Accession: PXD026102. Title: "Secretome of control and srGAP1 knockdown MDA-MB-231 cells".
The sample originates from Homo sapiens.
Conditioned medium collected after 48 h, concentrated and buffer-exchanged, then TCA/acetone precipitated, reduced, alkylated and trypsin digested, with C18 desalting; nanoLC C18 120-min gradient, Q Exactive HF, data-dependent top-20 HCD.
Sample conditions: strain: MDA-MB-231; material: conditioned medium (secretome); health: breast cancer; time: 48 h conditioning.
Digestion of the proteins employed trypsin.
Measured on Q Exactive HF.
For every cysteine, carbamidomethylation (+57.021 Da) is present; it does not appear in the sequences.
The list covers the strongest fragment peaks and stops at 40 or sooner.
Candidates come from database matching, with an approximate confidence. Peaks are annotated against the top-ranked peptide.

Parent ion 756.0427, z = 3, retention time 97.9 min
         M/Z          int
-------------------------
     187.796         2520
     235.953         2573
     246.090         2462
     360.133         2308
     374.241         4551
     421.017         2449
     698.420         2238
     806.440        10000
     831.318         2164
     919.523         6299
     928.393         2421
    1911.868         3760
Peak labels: b2 at 246.09; b3 at 360.13; y4 at 374.24; y8 at 806.44; y9 at 919.52
Match: NMNVEEMLASEVLGDFLGAVK
Assignment confidence: fairly high, 90%
Elemental formula: C98H160N24O33S2
Theoretical neutral mass: 2265.1021 Da
Precursor error: +1.8 ppm
Bonds covered: 5 of 20
From protein: Epsilon-sarcoglycan (SGCE, O43556)
Protein positions: 168-188
Order taken from the database: N1-M2, V4-V12, G14-L17, G18-K21